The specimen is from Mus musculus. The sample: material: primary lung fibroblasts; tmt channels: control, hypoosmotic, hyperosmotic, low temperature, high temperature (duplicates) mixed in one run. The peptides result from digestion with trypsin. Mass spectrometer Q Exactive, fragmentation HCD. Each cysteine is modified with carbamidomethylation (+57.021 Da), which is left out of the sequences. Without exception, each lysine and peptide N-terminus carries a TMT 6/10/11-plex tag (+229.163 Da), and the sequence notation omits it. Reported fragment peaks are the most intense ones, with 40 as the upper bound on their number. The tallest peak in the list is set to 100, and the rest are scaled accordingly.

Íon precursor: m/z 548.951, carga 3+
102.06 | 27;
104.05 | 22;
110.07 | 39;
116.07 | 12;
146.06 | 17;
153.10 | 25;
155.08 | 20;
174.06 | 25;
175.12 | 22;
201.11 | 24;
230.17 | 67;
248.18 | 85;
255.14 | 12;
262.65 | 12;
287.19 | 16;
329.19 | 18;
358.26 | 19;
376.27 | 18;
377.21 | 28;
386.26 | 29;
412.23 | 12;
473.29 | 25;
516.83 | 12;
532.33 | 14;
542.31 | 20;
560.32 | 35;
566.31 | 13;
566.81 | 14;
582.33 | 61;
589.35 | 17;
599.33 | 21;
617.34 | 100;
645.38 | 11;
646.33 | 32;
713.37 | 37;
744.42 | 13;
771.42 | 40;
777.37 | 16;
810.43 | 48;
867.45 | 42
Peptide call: GVSSGPGPMGLM(ox)GPR - 95%
Matched intensity: 65% | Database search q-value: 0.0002 | From protein: Collagen alpha-2(I) chain (Col1a2, Q01149) | Species: Mus musculus | Observed mass: 1643.831 Da | Residues whose order the peaks leave open: P6-G7, G10-M12, G13-P14
Ions assigned: 104.05 (Imm-M), 175.12 (y(1)), 230.17 (intact tag), 255.14 (y(2)-NH3), 287.19 (b(1)), 329.19 (y(3)), 358.26 (a(2)), 386.26 (b(2)), 412.23 (y(4)-CH4SO), 473.29 (b(3)), 532.33 (a(4)), 542.31 (b(4)-H2O), 560.32 (b(4)), 582.33 (y(6)-CH4SO), 589.35 (a(5)), 599.33 (b(5)-H2O), 617.34 (b(5)), 646.33 (y(6)), 713.37 (y(7)-CH4SO), 771.42 (b(7)), 777.37 (y(7)), 810.43 (y(8)-CH4SO), 867.45 (y(9)-CH4SO)